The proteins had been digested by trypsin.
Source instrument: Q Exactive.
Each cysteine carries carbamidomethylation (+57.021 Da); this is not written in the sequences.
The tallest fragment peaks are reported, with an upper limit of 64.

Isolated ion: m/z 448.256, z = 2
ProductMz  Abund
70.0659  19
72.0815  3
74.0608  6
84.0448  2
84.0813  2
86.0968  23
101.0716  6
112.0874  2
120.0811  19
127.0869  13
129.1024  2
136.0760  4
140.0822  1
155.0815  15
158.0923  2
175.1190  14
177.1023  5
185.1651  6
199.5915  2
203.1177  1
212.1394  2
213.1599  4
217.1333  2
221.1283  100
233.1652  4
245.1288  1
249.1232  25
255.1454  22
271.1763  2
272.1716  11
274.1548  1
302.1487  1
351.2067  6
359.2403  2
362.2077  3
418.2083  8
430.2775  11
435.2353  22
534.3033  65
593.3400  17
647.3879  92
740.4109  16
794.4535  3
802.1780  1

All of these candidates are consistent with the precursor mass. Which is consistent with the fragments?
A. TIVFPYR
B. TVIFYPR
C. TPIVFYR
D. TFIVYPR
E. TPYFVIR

TFIVYPR, labeled D. Compare the matched b and y ions: 3 for A, 4 for B, 2 for C, 8 for D and 2 for E.

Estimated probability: 99%
Assignments: P immonium 70.0659 | V immonium 72.0815 | a1 74.0608 | L/I immonium 86.0968 | R-NH3 immonium 112.0874 | F immonium 120.0811 | Y immonium 136.0760 | y1-NH3 158.0923 | y1 175.1190 | int. IV-CO 185.1651 | int. IV 213.1599 | a2 221.1283 | b2 249.1232 | y2-NH3 255.1454 | y2 272.1716 | b3 362.2077 | y3-NH3 418.2083 | y3 435.2353 | y4 534.3033 | y5 647.3879 | y6 794.4535